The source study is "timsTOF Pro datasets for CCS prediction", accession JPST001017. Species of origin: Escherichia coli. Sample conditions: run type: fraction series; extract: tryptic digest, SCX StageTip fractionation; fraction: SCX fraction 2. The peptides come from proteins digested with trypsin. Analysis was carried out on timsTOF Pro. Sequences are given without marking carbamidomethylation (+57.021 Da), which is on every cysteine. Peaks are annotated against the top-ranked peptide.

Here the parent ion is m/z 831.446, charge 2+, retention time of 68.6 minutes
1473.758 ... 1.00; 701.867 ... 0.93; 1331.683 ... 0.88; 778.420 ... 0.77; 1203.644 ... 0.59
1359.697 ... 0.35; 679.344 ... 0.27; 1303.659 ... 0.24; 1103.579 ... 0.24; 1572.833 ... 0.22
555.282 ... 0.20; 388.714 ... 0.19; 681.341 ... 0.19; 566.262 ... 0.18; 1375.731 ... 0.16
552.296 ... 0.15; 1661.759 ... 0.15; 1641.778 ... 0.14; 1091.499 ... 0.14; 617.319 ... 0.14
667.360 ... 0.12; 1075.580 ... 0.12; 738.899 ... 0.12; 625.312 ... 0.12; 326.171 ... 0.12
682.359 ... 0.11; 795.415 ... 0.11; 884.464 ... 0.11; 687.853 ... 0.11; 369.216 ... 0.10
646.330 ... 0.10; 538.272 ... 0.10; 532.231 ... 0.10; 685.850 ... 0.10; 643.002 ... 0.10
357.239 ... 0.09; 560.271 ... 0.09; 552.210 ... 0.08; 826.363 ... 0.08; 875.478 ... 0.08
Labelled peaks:
884.464  y9
566.262  b6
679.344  b7
778.420  b8
875.478  b9
1103.579  b11
552.296  b11 2+
1331.683  b13
701.867  b14 2+
1473.758  b15
1572.833  b16
538.272  a6
1075.580  a11
326.171  PVE internal
625.312  PVEVEA internal
Best match: GNHASVIVPVEVEAAVA
Estimated confidence: 99%
Monoisotopic mass: 1660.8784 Da
Cleavages seen: 9 of 16
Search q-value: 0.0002
Protein match: Cold shock-like protein CspD (cspD, P0A970)
Measured neutral mass: 1660.877 Da
Residues whose order the peaks leave open: G1-V6, V10-E11, V12-E13